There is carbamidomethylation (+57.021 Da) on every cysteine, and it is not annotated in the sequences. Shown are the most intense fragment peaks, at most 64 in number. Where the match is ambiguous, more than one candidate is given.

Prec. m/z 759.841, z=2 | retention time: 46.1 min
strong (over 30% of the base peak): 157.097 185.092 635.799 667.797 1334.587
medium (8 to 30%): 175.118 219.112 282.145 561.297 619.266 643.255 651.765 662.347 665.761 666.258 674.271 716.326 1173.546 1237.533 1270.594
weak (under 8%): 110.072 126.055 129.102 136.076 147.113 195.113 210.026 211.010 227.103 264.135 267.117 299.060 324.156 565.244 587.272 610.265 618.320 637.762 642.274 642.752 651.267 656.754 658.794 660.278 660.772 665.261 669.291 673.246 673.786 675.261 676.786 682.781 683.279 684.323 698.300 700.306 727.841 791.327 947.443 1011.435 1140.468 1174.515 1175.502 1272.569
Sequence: SPPPESM(ox)DTPTSTR (almost certain, 99%)
Modifications: oxidation on M7
Calculated mass: 1517.6668 Da
Cleavages seen: 7 of 13
Protein match: Proliferation marker protein Ki-67 (MKI67, P46013)
Precursor neutral mass: 1517.667 Da
Labelled peaks: [(157.10, "a2"), (175.12, "y1"), (185.09, "b2"), (195.11, "int PP"), (227.10, "int PE"), (264.14, "b3-H2O"), (282.15, "b3"), (324.16, "int PPE"), (561.30, "y5"), (587.27, "y11-CH4SO^2"), (610.27, "y11-H2O^2"), (619.27, "y11^2"), (635.80, "y12-CH4SO^2"), (658.79, "y12-H2O^2"), (662.35, "y6"), (667.80, "y12^2"), (673.25, "int PPESM(ox)D"), (684.32, "y13-CH4SO^2"), (716.33, "y13^2"), (727.84, "prec-CH4SO^2"), (947.44, "y9-CH4SO"), (1011.44, "y9"), (1237.53, "y11"), (1270.59, "y12-CH4SO"), (1334.59, "y12")]

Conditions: The biological material was derived from Homo sapiens. Recorded for this sample: strain: primary erythroid progenitor (CFU-E) cells; material: whole cell lysate; clinical group: healthy donor; treatment: unstimulated, growth factor deprived; method: label-free LC-MS/MS, Q Exactive. Protein digestion was performed with trypsin. Method used for fragmentation: HCD.